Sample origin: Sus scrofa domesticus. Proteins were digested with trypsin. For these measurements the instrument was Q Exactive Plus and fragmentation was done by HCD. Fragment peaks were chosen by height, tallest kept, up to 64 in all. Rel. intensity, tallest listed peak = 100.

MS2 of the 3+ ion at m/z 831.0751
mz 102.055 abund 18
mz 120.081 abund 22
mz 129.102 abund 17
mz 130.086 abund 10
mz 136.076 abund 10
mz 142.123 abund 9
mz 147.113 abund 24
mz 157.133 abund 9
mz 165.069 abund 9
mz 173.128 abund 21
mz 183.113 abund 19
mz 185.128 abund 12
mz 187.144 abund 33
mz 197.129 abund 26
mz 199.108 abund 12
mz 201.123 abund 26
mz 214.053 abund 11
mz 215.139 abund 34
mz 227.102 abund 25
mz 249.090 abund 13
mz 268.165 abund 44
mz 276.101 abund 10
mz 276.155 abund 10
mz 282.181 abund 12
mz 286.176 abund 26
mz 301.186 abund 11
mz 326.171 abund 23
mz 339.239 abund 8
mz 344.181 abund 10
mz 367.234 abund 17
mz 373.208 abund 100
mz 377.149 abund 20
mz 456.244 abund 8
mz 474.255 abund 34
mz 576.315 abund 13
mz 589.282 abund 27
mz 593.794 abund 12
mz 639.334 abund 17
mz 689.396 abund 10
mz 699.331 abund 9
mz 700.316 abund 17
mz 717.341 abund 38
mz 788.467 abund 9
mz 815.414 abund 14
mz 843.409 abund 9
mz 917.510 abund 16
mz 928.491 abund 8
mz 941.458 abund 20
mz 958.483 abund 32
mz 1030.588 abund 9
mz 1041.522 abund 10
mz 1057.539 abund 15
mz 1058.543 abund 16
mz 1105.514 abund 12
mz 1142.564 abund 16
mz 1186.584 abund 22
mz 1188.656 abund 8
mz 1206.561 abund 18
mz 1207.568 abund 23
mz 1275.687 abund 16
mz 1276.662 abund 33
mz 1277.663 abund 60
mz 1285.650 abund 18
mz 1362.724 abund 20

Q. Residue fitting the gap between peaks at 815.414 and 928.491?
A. Difference 113.077, in line with leucine or isoleucine (L/I) (residue mass 113.084).

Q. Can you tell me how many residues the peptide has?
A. It contains 21 residues.

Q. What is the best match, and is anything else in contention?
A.
1) ITELDKDLEEVTM(ox)QLQDTPEK - 0.99

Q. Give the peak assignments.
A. 373.208 -> y3, 717.341 -> y6, 215.139 -> b2, 474.255 -> y4, 187.144 -> a2, 958.483 -> y8, 589.282 -> y5, 201.123 -> int(VT), 197.129 -> b2-H2O, 227.102 -> int(PE), 147.113 -> y1, 326.171 -> b3-H2O, 1207.568 -> y10 isotope, 1186.584 -> b10, 173.128 -> int(VT-CO), 941.458 -> y8-NH3, 377.149 -> int(TM(ox)Q), 183.113 -> int(VT-H2O), 1206.561 -> y10, 1285.650 -> b11, 102.055 -> imm E, 129.102 -> y1-H2O, 700.316 -> y6-NH3, 1142.564 -> y10-CH4SO, 1058.543 -> b9 isotope, 1057.539 -> b9, 815.414 -> b7, 249.090 -> int(TM(ox)), 199.108 -> int(TP), 593.794 -> b10^2, 1105.514 -> y9, 276.101 -> int(M(ox)Q), 344.181 -> b3, 130.086 -> y1-NH3, 1041.522 -> y9-CH4SO, 276.155 -> y2, 699.331 -> y6-H2O, 456.244 -> y4-H2O, 928.491 -> b8

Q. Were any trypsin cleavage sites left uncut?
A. 1 skipped, after K6.